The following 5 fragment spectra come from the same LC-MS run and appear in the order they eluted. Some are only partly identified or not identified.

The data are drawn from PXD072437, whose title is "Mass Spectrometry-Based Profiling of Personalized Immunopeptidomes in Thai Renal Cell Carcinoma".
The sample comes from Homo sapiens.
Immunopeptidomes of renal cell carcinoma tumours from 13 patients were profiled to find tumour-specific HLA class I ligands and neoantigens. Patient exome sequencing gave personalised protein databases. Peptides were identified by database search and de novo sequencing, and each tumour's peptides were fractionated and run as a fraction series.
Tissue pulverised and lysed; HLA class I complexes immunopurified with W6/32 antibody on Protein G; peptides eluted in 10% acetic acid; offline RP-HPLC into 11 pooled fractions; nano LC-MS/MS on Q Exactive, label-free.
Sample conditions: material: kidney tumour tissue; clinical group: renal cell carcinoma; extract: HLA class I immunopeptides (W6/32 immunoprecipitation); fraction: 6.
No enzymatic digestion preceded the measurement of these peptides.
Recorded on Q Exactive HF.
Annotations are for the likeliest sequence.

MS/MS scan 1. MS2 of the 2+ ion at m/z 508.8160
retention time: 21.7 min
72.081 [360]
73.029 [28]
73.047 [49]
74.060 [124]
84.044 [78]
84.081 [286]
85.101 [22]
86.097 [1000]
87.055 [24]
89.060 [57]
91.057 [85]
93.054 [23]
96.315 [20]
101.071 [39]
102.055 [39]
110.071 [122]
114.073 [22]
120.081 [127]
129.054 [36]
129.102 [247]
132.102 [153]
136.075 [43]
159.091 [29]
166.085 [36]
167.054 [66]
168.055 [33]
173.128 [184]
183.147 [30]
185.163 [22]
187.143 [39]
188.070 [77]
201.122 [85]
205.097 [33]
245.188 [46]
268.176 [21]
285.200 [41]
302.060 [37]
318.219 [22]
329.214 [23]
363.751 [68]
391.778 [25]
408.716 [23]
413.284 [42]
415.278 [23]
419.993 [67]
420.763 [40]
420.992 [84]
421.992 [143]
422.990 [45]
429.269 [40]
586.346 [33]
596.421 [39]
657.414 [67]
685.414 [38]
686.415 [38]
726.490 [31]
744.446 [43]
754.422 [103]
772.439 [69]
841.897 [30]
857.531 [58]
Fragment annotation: 132.10 [y1 +L] | 245.19 [y2 +L] | 285.20 [b2 +KR] | 586.35 [b5 +PFG] | 685.41 [b6 +V] | 772.44 [b7 +S] | 268.18 [b2-NH3] | 754.42 [b7-H2O] | 657.41 [a6] | 744.45 [a7] | 173.13 [internal SL-CO] | 201.12 [internal SL] | 205.10 [internal FG] | 72.08 [imm V] | 84.08 [imm K-NH3] | 86.10 [imm L/I] | 120.08 [imm F]
Peptide call: KRPFGVSLL
Probability: 99%
Precursor error: -0.4 ppm
Intensity explained: 54%
Bond coverage: 5 of 8
Taxon: Homo sapiens

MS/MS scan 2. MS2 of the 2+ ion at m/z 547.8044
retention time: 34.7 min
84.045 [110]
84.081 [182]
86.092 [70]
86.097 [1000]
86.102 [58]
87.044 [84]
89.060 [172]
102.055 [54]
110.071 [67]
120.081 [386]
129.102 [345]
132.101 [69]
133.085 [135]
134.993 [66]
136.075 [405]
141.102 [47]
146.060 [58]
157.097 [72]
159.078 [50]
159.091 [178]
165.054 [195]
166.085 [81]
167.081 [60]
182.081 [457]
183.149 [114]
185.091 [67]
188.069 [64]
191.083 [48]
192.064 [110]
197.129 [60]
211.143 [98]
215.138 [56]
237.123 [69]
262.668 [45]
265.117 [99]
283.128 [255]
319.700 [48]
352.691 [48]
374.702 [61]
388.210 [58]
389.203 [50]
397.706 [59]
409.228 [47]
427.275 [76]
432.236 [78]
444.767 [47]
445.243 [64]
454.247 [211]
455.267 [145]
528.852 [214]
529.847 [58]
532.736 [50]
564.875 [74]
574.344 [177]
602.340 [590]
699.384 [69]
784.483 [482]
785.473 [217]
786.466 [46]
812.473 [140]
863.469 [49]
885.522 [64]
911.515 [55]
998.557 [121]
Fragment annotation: 182.08 [y1 +Y] | 283.13 [y2 +T] | 455.27 [b4] | 602.34 [b5 +F] | 699.38 [b6 +P] | 812.47 [b7 +I] | 265.12 [y2-H2O] | 427.28 [a4] | 574.34 [a5] | 784.48 [a7] | 84.05 [imm Q-NH3] | 86.10 [imm L/I] | 120.08 [imm F] | 136.08 [imm Y]
Peptide call: RQGIFPITY
Probability: 99%
Precursor error: +2.0 ppm
Intensity explained: 49%
Bond coverage: 5 of 8
Taxon: Homo sapiens

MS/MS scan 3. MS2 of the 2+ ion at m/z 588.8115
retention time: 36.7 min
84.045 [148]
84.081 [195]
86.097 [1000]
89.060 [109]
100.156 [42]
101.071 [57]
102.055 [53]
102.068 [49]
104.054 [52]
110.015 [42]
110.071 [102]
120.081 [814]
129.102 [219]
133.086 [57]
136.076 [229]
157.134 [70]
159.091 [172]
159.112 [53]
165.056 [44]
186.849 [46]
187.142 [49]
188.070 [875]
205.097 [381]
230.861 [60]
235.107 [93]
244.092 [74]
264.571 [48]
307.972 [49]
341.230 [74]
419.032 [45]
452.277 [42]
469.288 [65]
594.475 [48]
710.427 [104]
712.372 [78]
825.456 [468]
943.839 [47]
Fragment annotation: 205.10 [y1 +W] | 341.23 [b3 +LAR] | 469.29 [b4 +Q] | 710.43 [b6 +LQ] | 825.46 [b7 +D] | 157.13 [a2] | 244.09 [internal QD] | 84.05 [imm Q-NH3] | 86.10 [imm L/I] | 101.07 [imm Q] | 120.08 [imm F] | 159.09 [imm W]
Peptide call: LARQLQDFW
Probability: 99%
Precursor error: -0.3 ppm
Intensity explained: 56%
Bond coverage: 5 of 8
Taxon: Homo sapiens

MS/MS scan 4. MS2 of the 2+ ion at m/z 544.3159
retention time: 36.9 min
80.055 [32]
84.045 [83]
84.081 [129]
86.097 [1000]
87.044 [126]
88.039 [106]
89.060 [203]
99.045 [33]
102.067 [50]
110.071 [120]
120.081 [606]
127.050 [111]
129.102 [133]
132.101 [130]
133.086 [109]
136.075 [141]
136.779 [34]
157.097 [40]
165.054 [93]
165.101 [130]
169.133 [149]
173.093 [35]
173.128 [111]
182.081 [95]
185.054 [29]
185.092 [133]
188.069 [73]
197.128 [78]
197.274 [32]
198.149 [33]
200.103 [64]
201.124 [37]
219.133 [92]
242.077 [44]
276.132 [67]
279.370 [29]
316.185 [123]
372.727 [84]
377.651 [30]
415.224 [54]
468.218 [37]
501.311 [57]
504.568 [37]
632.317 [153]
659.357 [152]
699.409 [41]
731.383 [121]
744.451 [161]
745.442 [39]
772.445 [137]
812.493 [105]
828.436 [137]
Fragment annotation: 132.10 [y1 +L] | 219.13 [y2 +S] | 316.19 [y3 +P] | 699.41 [y6 +RNL] | 812.49 [y7 +I] | 276.13 [b2 +FQ] | 659.36 [b5 +IRN] | 772.45 [b6 +L] | 201.12 [y2-H2O] | 744.45 [a6] | 157.10 [internal PS-CO] | 185.09 [internal PS] | 84.05 [imm Q-NH3] | 86.10 [imm L/I] | 120.08 [imm F]
Peptide call: FQIRNLPSL
Probability: 99%
Precursor error: -1.2 ppm
Intensity explained: 49%
Bond coverage: 6 of 8
Taxon: Homo sapiens

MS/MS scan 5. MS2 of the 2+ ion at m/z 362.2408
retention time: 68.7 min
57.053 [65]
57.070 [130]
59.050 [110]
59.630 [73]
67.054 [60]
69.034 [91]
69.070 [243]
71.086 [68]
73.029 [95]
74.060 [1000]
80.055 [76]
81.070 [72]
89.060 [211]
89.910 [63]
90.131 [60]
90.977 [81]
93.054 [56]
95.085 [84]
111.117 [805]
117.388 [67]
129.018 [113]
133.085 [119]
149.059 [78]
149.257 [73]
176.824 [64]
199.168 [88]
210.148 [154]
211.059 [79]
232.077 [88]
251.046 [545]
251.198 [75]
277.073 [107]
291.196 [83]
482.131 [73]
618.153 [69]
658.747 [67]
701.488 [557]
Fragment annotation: no assignments
Peptide call: no peptide assigned